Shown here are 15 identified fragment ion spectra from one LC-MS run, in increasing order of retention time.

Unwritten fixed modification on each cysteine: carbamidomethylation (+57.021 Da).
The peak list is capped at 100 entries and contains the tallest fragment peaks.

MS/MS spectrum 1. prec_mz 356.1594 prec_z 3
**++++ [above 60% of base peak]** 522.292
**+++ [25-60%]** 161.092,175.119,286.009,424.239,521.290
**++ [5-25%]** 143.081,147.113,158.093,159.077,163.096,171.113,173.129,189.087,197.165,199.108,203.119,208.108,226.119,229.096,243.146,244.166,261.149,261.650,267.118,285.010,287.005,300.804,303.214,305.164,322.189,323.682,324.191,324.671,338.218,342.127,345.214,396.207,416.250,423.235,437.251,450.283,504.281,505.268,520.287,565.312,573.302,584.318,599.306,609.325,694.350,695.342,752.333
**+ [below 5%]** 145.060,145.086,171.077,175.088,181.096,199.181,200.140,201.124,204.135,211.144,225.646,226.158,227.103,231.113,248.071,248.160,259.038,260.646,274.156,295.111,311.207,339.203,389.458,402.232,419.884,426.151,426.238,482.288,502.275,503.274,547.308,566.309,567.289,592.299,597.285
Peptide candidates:
1. DCPEDFKR: probable
Mods: only the fixed ones
Peaks accounted for: y(1) 175.12 | y(5) 694.35 | y(2) 303.21 | y(4) 565.31 | y(3) 450.28 | y(6)^2 396.21 | y(1)-NH3 158.09 | a(2) 248.07 | y(3)^2 225.65 | y(4)-H2O^2 274.16 | y(4)-H2O 547.31

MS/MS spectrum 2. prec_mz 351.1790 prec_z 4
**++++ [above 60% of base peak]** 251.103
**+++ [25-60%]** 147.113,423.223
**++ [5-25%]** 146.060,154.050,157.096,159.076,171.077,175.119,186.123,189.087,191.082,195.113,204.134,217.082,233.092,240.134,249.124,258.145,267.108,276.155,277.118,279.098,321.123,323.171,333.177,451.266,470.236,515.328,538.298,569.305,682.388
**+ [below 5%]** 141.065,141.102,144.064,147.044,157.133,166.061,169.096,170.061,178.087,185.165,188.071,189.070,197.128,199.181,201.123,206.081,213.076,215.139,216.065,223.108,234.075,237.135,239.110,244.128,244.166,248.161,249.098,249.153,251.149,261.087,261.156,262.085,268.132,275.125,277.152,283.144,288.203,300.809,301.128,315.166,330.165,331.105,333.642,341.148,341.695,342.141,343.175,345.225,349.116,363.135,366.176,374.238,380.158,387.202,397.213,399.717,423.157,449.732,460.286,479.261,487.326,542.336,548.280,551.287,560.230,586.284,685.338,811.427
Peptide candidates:
1. M[+15.9949]NSAALIHHYTK: probable
Mods: oxidation on M1
Protein: 4-hydroxy-2-oxoglutarate aldolase, mitochondrial (Hoga1, A6JHA2)
Protein's organism: Rattus norvegicus
Peaks accounted for: y(1) 147.11 | a(3) 321.12 | b(2) 262.09 | y(4) 548.28 | y(5) 685.34 | b(3) 349.12 | y(2) 248.16 | y(5)^2 343.18 | b(3)-H2O 331.11 | y(6)^2 399.72

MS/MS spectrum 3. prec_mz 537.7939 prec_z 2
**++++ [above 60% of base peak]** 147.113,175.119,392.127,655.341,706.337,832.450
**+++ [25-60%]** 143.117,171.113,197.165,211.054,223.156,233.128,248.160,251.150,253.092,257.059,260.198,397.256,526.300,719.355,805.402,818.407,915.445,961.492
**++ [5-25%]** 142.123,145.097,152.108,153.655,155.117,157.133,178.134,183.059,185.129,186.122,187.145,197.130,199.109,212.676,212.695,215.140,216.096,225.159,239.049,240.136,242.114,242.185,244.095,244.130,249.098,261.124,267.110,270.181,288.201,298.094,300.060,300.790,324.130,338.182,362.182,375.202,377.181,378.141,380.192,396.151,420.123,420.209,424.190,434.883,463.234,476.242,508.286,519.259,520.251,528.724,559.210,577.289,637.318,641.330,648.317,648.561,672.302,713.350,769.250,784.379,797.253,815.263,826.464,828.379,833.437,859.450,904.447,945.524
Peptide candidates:
1. IGVVETTAER: secure
Mods: none
Peaks accounted for: y(6) 706.34 | y(1) 175.12 | y(7) 805.40 | b(2) 171.11 | y(9) 961.49 | a(2) 143.12 | y(5) 577.29 | b(3) 270.18 | a(3) 242.19 | y(3) 375.20 | y(4) 476.24

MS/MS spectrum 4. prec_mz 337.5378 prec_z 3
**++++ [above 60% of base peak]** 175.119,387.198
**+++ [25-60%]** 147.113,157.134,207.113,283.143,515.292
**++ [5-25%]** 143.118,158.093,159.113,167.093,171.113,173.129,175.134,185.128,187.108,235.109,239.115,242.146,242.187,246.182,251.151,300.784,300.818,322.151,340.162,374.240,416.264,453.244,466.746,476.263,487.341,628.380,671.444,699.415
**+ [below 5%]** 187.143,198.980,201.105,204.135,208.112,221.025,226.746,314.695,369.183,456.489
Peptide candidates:
1. TTHLALGAVK: secure
Mods: none
Protein: Integrin subunit alpha 9 (Itga9, D3ZN51)
Protein's organism: Rattus norvegicus
Peaks accounted for: y(1) 147.11 | y(4) 374.24 | y(3)^2 159.11 | y(2) 246.18 | b(3) 340.16 | b(4) 453.24 | y(7) 671.44 | b(3)-H2O 322.15

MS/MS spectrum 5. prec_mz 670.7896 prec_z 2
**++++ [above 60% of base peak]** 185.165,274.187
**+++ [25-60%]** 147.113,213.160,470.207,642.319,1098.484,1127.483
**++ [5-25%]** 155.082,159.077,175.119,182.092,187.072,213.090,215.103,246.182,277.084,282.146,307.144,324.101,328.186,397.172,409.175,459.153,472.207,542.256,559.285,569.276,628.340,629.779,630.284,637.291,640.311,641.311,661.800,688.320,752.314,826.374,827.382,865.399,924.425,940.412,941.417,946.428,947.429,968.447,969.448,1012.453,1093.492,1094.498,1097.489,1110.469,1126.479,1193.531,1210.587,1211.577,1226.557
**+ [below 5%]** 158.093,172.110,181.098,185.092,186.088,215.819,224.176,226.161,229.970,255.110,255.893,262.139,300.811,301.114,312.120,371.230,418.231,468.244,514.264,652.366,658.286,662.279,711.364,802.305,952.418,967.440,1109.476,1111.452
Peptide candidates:
1. QAEM[+15.9949]LDDLM[+15.9949]DK: probable
Mods: oxidation on M4 and oxidation on M9
Protein: Adenylate kinase 2, mitochondrial (Ak2, P29410)
Protein's organism: Rattus norvegicus
Peaks accounted for: y(1) 147.11 | y(6) 752.31 | y(7) 865.40 | b(4)-NH3 459.15 | y(3) 409.18 | b(2)-H2O 182.09 | y(5) 637.29 | y(2) 262.14 | b(3)-NH3 312.12 | parent-NH3^2 662.28 | a(2) 172.11 | b(7)-NH3 802.31

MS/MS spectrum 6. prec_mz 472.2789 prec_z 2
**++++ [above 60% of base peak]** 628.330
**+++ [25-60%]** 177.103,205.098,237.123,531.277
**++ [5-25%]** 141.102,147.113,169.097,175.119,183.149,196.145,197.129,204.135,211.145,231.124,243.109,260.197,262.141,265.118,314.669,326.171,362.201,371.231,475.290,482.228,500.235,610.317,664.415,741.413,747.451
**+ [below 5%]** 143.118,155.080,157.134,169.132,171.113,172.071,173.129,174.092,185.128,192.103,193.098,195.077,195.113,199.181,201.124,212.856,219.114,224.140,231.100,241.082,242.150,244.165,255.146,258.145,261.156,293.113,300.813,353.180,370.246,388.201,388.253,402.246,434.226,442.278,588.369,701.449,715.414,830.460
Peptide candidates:
1. NGALLITGGK: probable
Mods: none
Protein: Peroxisomal ATPase PEX1 (Pex1, D3ZZB2)
Protein's organism: Rattus norvegicus
Peaks accounted for: y(1) 147.11 | y(2) 204.14 | y(4) 362.20 | b(3) 243.11 | y(5) 475.29 | y(6) 588.37 | y(7) 701.45 | b(2) 172.07 | y(3) 261.16
Probably co-isolated: GFLPPASEK/2 at m/z 473.26, with b(2) 205.10 | y(4) 434.23 | y(5) 531.28 | y(6) 628.33 | y(7) 741.41

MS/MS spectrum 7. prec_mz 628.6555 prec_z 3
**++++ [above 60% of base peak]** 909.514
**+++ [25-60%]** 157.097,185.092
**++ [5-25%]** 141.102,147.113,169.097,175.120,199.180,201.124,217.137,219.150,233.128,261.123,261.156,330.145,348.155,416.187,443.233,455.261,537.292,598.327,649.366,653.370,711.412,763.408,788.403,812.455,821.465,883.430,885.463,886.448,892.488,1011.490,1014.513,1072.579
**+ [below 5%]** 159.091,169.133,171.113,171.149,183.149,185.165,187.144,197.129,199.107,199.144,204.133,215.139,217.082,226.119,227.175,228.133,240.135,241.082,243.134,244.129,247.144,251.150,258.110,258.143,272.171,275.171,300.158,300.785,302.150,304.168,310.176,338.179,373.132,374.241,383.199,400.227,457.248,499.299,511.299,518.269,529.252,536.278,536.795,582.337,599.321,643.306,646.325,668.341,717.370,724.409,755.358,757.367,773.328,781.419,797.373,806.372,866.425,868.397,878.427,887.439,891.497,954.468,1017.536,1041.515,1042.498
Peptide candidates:
1. ILEDQESALPAAM[+15.9949]VQPR: probable
Mods: oxidation on M13
Peaks accounted for: y(8) 885.46 | y(8)-CH4SO 821.47 | y(1) 175.12 | a(2) 199.18 | y(8)^2 443.23 | y(7) 788.40 | y(6)-CH4SO 653.37 | y(6) 717.37 | y(2) 272.17 | b(8)-H2O 868.40 | y(5)-CH4SO 582.34 | b(2) 227.18 | y(5) 646.33 | b(7)-H2O 797.37 | y(4) 499.30 | y(7)-CH4SO 724.41 | y(3)-NH3 383.20 | y(3) 400.23

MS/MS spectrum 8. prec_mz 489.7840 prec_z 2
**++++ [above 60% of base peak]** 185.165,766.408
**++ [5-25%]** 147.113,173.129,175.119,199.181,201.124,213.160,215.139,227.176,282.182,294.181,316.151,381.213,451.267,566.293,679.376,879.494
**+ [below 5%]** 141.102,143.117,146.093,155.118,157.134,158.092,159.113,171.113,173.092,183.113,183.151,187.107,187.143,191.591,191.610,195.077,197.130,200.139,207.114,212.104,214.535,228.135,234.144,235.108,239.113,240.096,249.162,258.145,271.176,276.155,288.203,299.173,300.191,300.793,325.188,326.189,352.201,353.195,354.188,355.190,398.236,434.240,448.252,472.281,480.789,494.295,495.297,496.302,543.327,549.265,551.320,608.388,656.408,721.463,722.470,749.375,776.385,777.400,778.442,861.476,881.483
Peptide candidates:
1. VLSIDYLR: secure
Mods: none
Protein: Threonine aldolase 1 (Tha1, M0R6H1)
Protein's organism: Rattus norvegicus
Peaks accounted for: y(6) 766.41 | a(2) 185.17 | int. LS-CO 173.13 | y(3) 451.27 | b(2) 213.16 | y(4) 566.29 | y(1) 175.12 | y(7) 879.49 | y(5) 679.38 | int. LS 201.12 | int. SID 316.15 | b(3)-H2O 282.18 | y(2) 288.20 | y(1)-NH3 158.09 | y(2)-NH3 271.18 | b(3) 300.19 | y(4)-NH3 549.27 | y(7)-H2O 861.48 | int. LS-H2O 183.11 | y(6)-NH3 749.38 | y(3)-NH3 434.24

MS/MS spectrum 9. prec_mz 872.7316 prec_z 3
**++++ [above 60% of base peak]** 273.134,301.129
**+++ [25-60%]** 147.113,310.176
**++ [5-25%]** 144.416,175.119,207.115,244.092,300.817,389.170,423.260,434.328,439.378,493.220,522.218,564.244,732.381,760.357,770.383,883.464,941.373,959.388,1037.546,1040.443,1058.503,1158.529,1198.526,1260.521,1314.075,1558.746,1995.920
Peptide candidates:
1. HYGYTSYSVSDSEKEIM[+15.9949]AEIYK: probable
Mods: oxidation on M17
Protein: Cathepsin B (Ctsb, P00787)
Protein's organism: Rattus norvegicus
Peaks accounted for: b(2) 301.13 | a(2) 273.13 | y(2) 310.18 | y(1) 147.11 | y(7) 883.46 | y(6) 770.38 | y(13) 1558.75 | int. SVSD 389.17 | b(8) 959.39 | y(20)^2 1158.53 | y(3) 423.26 | b(11) 1260.52 | b(8)-H2O 941.37 | b(9)-H2O 1040.44 | b(10)-H2O^2 564.24

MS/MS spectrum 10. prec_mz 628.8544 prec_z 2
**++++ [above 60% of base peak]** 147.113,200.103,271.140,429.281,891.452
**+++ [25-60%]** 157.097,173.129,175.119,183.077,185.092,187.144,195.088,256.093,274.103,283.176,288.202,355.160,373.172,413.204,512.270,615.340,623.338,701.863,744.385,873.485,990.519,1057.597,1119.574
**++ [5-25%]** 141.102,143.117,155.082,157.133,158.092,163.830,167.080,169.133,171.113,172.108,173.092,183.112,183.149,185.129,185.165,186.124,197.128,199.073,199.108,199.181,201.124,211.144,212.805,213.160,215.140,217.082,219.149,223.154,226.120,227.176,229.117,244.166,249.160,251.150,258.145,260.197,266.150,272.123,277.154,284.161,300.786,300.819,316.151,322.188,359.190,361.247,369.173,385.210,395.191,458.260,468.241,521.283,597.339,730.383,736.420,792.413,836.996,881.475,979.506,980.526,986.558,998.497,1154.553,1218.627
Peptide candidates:
1. AQALHLFDTLK: secure
Mods: none
Peaks accounted for: y(1) 147.11 | b(3) 271.14 | b(2) 200.10 | y(7) 873.49 | y(9) 1057.60 | b(2)-NH3 183.08 | y(5) 623.34 | y(6) 736.42 | y(2) 260.20 | b(9)-H2O 979.51 | b(5) 521.28 | y(3) 361.25 | y(4)-H2O 458.26 | y(8) 986.56 | a(2) 172.11 | int. ALH 322.19

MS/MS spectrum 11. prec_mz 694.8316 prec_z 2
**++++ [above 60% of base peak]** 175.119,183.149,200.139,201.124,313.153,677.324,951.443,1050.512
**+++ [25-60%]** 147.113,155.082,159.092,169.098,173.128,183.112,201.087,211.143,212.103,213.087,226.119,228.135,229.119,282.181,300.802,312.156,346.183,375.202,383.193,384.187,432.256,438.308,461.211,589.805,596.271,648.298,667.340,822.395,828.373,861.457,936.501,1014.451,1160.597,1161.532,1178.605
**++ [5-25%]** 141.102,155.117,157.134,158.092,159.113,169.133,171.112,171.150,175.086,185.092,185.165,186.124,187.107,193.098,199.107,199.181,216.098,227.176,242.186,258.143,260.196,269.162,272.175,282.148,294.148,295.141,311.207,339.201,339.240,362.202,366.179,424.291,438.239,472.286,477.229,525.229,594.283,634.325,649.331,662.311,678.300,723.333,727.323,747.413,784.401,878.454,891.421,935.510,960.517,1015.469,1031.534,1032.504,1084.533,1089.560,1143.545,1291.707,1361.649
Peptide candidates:
1. NLFWTSYDTNK: secure
Mods: none
Protein: Prolow-density lipoprotein receptor-related protein 1 (Lrp1, G3V928)
Protein's organism: Rattus norvegicus
Peaks accounted for: a(2) 200.14 | y(1) 147.11 | y(8) 1014.45 | y(9) 1161.53 | b(2) 228.14 | b(3) 375.20 | y(7) 828.37 | W immonium 159.09 | y(4) 477.23 | y(6) 727.32 | y(3) 362.20

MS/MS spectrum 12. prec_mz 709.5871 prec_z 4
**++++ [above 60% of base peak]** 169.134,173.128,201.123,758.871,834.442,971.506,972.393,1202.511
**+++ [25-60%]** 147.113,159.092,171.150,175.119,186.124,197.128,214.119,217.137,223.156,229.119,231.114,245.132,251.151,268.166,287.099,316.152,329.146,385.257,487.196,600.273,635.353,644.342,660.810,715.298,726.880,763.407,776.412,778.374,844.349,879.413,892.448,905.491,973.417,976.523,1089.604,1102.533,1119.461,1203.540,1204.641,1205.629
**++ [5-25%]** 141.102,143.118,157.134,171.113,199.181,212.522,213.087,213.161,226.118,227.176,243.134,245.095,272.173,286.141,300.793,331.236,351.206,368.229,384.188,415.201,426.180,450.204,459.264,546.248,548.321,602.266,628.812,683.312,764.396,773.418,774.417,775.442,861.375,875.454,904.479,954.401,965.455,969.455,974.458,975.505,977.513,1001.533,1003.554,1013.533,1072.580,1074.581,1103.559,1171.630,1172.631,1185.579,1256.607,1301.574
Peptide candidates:
1. DSFHLDEQFTVPVAM[+15.9949]MHAQSYPLR: probable
2. DSFHLDEQFTVPVAMM[+15.9949]HAQSYPLR: outside chance
Localization is not certain.
Mods: oxidation on M15
Protein: Serpin family F member 2 (Serpinf2, A0A8I6AQI7)
Protein's organism: Rattus norvegicus
Peaks accounted for under the best match: b(8) 972.39 | y(13)^2 758.87 | b(10)-H2O 1202.51 | y(8) 971.51 | y(7) 834.44 | b(6) 715.30 | y(1) 175.12 | b(7) 844.35 | y(3) 385.26 | y(11)^2 660.81 | y(9) 1102.53 | b(4) 487.20 | int. PVA 268.17 | y(6) 763.41 | y(5) 635.35 | b(9) 1119.46 | b(5) 600.27 | y(10)-CH4SO 1185.58 | int. PVAM[+15.9949] 415.20 | y(11)-CH4SO^2 628.81 | y(3)-NH3 368.23 | b(11)-H2O 1301.57 | y(4) 548.32 | b(8)-H2O 954.40

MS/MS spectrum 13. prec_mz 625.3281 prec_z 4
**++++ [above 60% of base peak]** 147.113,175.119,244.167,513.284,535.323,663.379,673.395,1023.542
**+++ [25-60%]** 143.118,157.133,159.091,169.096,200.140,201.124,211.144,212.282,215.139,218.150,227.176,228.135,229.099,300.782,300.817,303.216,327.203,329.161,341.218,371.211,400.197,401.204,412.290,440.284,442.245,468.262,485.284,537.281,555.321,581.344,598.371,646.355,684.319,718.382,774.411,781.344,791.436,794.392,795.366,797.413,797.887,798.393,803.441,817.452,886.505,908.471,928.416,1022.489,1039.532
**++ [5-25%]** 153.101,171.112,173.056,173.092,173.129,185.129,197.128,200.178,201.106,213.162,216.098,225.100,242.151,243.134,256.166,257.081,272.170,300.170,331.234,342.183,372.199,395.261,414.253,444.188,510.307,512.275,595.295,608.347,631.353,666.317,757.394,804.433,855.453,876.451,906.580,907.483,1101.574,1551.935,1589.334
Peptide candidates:
1. TANHLEELNKELSDIQQGFLAK: secure
Mods: none
Protein: BAG family molecular chaperone regulator 1 (Bag1, B0K019)
Protein's organism: Rattus norvegicus
Peaks accounted for: y(6) 663.38 | y(5) 535.32 | y(1) 147.11 | b(14)^2 isotope 798.39 | b(14)^2 797.89 | y(7)-NH3 774.41 | y(2) 218.15 | b(7) 795.37 | y(2)-NH3 201.12 | y(7) 791.44 | y(16)-NH3^2 908.47 | y(6)-NH3 646.36 | y(2)-H2O 200.14 | b(9) 1022.49 | b(5) 537.28 | b(2) 173.09 | b(6) 666.32 | y(3) 331.23

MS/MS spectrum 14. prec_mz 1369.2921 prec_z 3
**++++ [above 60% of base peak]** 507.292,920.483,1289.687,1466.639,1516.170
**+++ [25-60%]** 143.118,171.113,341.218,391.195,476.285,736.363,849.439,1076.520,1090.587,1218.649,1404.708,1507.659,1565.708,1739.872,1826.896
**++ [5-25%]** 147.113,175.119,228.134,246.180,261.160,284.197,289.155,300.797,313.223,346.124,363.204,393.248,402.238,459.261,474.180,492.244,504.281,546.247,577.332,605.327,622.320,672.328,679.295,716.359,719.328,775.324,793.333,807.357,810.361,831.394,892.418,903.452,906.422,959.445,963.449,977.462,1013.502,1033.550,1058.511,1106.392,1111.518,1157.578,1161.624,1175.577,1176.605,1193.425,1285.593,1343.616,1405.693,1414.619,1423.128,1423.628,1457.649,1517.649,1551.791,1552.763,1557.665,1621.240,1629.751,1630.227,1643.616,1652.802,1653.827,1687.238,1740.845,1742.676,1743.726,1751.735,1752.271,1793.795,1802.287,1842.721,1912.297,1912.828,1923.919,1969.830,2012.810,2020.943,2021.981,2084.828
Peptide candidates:
1. GILGYTEDQVVSCDFNSNSYSSTFDAGASIALNDNFVK: probable
Mods: only the fixed ones
Protein: Glyceraldehyde-3-phosphate dehydrogenase (LOC134480898, A0A0G2K7M1)
Protein's organism: Rattus norvegicus
Peaks accounted for: y(8) 920.48 | y(4) 507.29 | y(6) 736.36 | a(5) 476.29 | y(7) 849.44 | b(10) 1076.52 | b(4) 341.22 | b(2) 171.11 | a(2) 143.12 | y(5) 622.32 | b(10)-H2O 1058.51 | b(11) 1175.58 | b(9) 977.46 | b(11)-H2O 1157.58 | b(9)-H2O 959.45 | b(5) 504.28 | a(6) 577.33 | b(6) 605.33 | a(4) 313.22 | b(3) 284.20 | b(7)-H2O 716.36 | y(3) 393.25 | y(1) 147.11 | int. TED 346.12 | y(2) 246.18 | b(8)-H2O 831.39 | y(8)-NH3 903.45 | y(6)-NH3 719.33 | int. TEDQ 474.18

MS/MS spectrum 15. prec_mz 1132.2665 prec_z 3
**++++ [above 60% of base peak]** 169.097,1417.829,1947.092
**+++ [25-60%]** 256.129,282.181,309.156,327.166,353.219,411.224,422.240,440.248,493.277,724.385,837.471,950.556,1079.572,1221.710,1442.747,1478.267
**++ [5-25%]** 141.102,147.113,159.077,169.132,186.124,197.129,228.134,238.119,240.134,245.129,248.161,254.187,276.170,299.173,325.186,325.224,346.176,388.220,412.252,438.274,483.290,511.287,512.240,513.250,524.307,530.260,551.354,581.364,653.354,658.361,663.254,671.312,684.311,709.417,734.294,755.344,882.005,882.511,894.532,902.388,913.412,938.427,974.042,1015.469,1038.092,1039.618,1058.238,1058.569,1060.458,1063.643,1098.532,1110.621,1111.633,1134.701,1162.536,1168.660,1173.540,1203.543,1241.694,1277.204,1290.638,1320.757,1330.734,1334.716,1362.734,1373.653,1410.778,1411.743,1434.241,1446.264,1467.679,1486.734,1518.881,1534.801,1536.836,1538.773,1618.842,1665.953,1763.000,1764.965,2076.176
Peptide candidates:
1. SAPALACGNAM[+15.9949]IFKPSPFTPVSALLLAEIYTK: secure
Mods: oxidation on M11
Protein: 4-trimethylaminobutyraldehyde dehydrogenase (Aldh9a1, Q9JLJ3)
Protein's organism: Rattus norvegicus
Peaks accounted for: y(13) 1417.83 | int. AP 169.10 | y(18) 1947.09 | int. PAL 282.18 | b(4) 327.17 | b(5)-H2O 422.24 | y(27)^2 1478.27 | b(4)-H2O 309.16 | int. APAL 353.22 | y(6) 724.39 | y(7) 837.47 | y(11) 1221.71 | y(3) 411.22 | y(26)^2 1442.75 | b(3) 256.13 | b(5) 440.25 | y(8) 950.56 | y(30)^3 1079.57 | b(6)-H2O 493.28 | y(16) 1763.00 | y(4) 524.31 | y(25)^2 1362.73 | int. AP-CO 141.10 | y(9) 1063.64 | y(14) 1518.88 | y(19)^2 1038.09 | y(2) 248.16 | y(5) 653.35 | b(6) 511.29 | y(20)^2 1111.63 | int. PALAC 513.25 | y(27)-CH4SO^2 1446.26 | y(18)^2 974.04 | int. PFT 346.18 | int. FK 276.17 | a(5) 412.25 | y(28)^2 1534.80 | int. PSPFT 530.26 | a(4) 299.17 | b(3)-H2O 238.12 | int. PV-CO 169.13 | y(16)^2 isotope 882.51 | int. APA 240.13 | b(7) 671.31 | int. PF 245.13 | int. PVSALL 581.36 | a(3) 228.13 | y(25)-CH4SO^2 1330.73 | y(1) 147.11 | b(2) 159.08 | b(12) 1173.54 | y(22)^2 1241.69 | b(11) 1060.46 | b(10) 913.41 | y(16)^2 882.01 | y(26)-NH3^2 1434.24 | y(30)^2 1618.84 | y(23)^2 1277.20 | y(15) 1665.95 | y(12) 1320.76 | a(6) 483.29 | y(13)^2 709.42 | int. PV 197.13
Probably co-isolated: LNLPINIIGLAPLCENMPSGK/2 at m/z 1132.62, with y(4) 388.22 | b(4) 438.27 | b(5) 551.35 | y(11) 1203.54 | y(13) 1373.65 | y(14) 1486.73

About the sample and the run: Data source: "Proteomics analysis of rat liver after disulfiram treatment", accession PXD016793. The sample material stems from Rattus norvegicus. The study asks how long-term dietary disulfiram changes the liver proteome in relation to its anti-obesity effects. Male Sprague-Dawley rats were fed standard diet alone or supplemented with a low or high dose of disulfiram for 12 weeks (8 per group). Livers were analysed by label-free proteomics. Proteolytic enzyme: trypsin. How were the spectra acquired? On Q Exactive, using HCD.